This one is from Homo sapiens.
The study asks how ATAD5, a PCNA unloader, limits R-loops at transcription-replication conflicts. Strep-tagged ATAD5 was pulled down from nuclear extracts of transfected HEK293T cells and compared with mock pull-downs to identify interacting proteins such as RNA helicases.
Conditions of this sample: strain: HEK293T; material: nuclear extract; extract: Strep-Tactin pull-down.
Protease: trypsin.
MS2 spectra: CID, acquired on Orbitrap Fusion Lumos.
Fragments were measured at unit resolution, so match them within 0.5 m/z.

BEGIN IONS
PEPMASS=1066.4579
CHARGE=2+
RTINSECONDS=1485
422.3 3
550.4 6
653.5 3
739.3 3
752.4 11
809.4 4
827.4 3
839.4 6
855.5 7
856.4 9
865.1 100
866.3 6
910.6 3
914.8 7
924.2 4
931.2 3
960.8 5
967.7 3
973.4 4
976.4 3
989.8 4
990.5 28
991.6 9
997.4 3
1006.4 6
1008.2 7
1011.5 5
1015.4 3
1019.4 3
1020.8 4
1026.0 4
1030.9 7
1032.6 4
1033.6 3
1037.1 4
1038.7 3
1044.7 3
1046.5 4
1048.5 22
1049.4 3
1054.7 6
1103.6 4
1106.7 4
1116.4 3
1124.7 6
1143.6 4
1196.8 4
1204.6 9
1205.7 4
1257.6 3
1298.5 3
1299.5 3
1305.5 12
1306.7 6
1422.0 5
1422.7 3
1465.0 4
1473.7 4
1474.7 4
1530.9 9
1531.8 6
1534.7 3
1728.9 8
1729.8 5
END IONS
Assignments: 865.1 = y16^2, 990.5 = y8, 1305.5 = y11, 752.4 = y6, 1530.9 = y14, 991.6 = y8 isotope, 1204.6 = y10, 1728.9 = y16, 1124.7 = b12-H2O, 550.4 = y4, 1306.7 = y11 isotope, 1531.8 = y14 isotope, 839.4 = y7, 1729.8 = y16 isotope, 1011.5 = b11-H2O, 1205.7 = y10 isotope, 809.4 = b9-H2O, 1103.6 = y9, 1474.7 = y13 isotope, 973.4 = y8-NH3, 1473.7 = y13, 827.4 = b9, 422.3 = y3, 653.5 = y11^2, 910.6 = b10-H2O
First choice: GC[+57.0215]SVPTGPATTIC[+47.9847]SSDKSC[+57.0215]R
Estimated probability: 90%
Lower-ranked matches: none in contention
Mods: carbamidomethylation on C2, trioxidation on C13 and carbamidomethylation on C19 | Molecular formula: C81H138N26O35S3 | Theoretical neutral mass: 2130.8980 Da | Intensity explained: 59% | Bonds covered: 11 of 19 | Source protein: Keratin-associated protein 3-3 (KRTAP3-3, Q9BYR6) | Residues: 8-27 | Order not fixed by the main ion series: G1-V4, P5-T6, P8-A9, S15-D16, S18-R20